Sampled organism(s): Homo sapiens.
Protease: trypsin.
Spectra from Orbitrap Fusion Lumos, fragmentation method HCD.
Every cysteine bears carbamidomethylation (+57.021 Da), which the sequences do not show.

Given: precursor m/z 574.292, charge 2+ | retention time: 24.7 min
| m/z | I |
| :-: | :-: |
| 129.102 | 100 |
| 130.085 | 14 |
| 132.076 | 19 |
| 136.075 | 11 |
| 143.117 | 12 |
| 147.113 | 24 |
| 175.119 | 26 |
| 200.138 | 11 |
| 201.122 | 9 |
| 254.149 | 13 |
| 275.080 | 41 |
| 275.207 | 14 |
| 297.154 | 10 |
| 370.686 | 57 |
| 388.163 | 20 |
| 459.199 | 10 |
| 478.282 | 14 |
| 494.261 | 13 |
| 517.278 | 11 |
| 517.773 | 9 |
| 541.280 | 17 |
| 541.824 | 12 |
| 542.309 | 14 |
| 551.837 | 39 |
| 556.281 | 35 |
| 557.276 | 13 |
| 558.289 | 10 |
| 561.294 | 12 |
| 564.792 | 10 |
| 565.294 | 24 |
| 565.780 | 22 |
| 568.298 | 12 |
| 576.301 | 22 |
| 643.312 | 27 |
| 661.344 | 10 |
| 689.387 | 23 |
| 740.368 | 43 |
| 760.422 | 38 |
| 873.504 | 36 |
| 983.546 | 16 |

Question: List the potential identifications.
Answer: NCLALADDKK
Assignment confidence: 99%

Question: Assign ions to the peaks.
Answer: 129.102 is y1-H2O, 275.080 is b2, 760.422 is y7, 873.504 is y8, 643.312 is b6, 565.294 is prec-H2O 2+, 147.113 is y1, 689.387 is y6, 576.301 is y5, 565.780 is prec-NH3 2+, 388.163 is b3, 130.085 is y1-NH3, 275.207 is y2, 517.278 is y9 2+, 459.199 is b4, 558.289 is y5-H2O